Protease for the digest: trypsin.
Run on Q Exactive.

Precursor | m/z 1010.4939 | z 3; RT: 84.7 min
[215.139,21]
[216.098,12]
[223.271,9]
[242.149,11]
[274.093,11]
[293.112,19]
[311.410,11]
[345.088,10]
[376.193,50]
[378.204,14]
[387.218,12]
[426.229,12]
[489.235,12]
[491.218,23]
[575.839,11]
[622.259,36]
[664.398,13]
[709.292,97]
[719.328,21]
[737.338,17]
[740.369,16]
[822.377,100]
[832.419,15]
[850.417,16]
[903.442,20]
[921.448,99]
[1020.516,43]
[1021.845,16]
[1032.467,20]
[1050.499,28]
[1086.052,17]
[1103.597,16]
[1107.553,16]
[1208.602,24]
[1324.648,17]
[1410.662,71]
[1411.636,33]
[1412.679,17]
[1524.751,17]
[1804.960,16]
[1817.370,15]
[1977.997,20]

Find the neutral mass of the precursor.
3028.460 Da. Working: subtract the proton mass 1.00728 from the m/z, then multiply by 3.

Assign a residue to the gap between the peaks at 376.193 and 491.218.
The interval measures 115.025 and matches aspartate (D), residue mass 115.027.

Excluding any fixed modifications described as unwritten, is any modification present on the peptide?
No modifications to list.

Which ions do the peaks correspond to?
376.193 [y3] | 491.218 [y4] | 622.259 [y5] | 709.292 [y6] | 822.377 [y7] | 1020.516 [y9] | 1107.553 [y10] | 1208.602 [y11] | 1410.662 [y13] | 215.139 [b2] | 378.204 [b3] | 737.338 [b6] | 850.417 [b7] | 921.448 [b8] | 1050.499 [b9] | 489.235 [b4-18] | 719.328 [b6-18] | 832.419 [b7-18] | 903.442 [b8-18] | 216.098 [int QS] | 242.149 [int LQ] | 293.112 [int YE]

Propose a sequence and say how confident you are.
1) TLYETELAELQSQISDTSVVLSMDNSR (confidence 0.99)

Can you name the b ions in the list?
b2, b3, b6, b7, b8 and b9.

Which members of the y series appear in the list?
y3, y4, y5, y6, y7, y9, y10, y11 and y13.

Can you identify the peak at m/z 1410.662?
m/z 1410.662 = y13; the last 13 residues (SDTSVVLSMDNSR), charge 1+.

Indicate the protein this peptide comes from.
Keratin, type II cytoskeletal 7 (KRT86, A0A8I3PV96), residues 227 to 253.